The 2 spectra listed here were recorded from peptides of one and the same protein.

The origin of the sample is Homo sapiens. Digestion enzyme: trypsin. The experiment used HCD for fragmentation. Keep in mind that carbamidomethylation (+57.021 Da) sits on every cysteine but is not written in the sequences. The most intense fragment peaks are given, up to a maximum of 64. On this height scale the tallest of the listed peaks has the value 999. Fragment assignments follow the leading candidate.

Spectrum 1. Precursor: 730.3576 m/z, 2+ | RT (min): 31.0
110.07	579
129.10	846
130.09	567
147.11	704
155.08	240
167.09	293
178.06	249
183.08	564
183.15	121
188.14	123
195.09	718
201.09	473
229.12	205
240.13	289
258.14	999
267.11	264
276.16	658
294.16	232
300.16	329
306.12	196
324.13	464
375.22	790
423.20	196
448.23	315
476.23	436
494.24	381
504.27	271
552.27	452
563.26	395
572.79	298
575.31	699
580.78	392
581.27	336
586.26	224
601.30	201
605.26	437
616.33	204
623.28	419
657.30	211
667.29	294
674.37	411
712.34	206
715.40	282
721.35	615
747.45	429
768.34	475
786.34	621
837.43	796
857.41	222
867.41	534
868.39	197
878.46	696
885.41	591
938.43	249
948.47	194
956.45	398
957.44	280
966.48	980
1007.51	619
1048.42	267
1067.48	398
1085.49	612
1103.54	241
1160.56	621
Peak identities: 147.11 y1+ +K, 276.16 y2+ +E, 375.22 y3+ +V, 504.27 y4+ +E, 575.31 y5+ +A, 674.37 y6+ +V, 837.43 y7+ +Y, 966.48 y8+ +E, 1103.54 y9+ +H, 552.27 y9++, 1160.56 y10+ +G, 580.78 y10++, 201.09 b2+ +[Acetyl]-SA, 300.16 b3+ +V, 494.24 b5+ +GH, 623.28 b6+ +E, 786.34 b7+ +Y, 885.41 b8+ +V, 956.45 b9+ +A, 1085.49 b10+ +E, 657.30 b12++ +VE, 129.10 y1-H2O+, 130.09 y1-NH3+, 258.14 y2-H2O+, 948.47 y8-H2O+, 183.08 b2-H2O+, 476.23 b5-H2O+, 605.26 b6-H2O+, 768.34 b7-H2O+, 867.41 b8-H2O+, 938.43 b9-H2O+, 1067.48 b10-H2O+, 721.35 precursor-H2O++, 167.09 int GH-CO, 195.09 int GH, 229.12 int EV, 267.11 int HE, 294.16 int VGH, 306.12 int GHE-H2O, 324.13 int GHE, 423.20 int VGHE, 110.07 H immonium
Candidate: [Acetyl]-SAVGHEYVAEVEK (confidence 0.99)

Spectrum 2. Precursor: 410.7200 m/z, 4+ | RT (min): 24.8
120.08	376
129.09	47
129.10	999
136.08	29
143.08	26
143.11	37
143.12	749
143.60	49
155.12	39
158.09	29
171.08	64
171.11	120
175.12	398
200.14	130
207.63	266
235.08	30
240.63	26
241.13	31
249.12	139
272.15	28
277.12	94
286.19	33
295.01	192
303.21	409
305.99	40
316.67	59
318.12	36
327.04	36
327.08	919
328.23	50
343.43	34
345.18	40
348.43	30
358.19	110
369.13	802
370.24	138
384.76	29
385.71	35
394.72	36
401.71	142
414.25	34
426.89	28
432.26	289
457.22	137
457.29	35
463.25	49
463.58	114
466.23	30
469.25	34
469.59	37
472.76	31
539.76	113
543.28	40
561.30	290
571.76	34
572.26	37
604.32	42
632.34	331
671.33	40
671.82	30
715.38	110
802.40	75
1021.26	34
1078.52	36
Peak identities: 175.12 y1+ +R, 303.21 y2+ +K, 432.26 y3+ +E, 561.30 y4+ +E, 632.34 y5+ +A, 316.67 y5++, 571.76 y9++, 671.33 y11++ +AK, 171.11 b2+ +GL, 370.24 b4+ +KA, 158.09 y1-NH3+, 286.19 y2-NH3+, 143.60 y2-NH3++, 414.25 y3-H2O+, 207.63 y3-H2O++, 543.28 y4-H2O+, 272.15 y4-H2O++, 715.38 y6-CH4SO+, 802.40 y7-CH4SO+, 1078.52 y9-CH4SO+, 539.76 y9-CH4SO++, 143.12 a2+, 394.72 precursor-CH4SO++++, 200.14 int KA, 235.08 int SM[Oxidation], 249.12 int FE-CO, 277.12 int FE, 328.23 int KAK, 120.08 F immonium, 572.26 y9++ 13C
Candidate: GLKAKFESM[Oxidation]AEEKR (confidence 0.90)

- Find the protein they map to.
  Hematopoietic lineage cell-specific protein (HCLS1, P14317).

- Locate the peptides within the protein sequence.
  SAVGHEYVAEVEK (97-109), GLKAKFESMAEEKR (237-250).

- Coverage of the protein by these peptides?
  6%, that is 27 of 486 residues.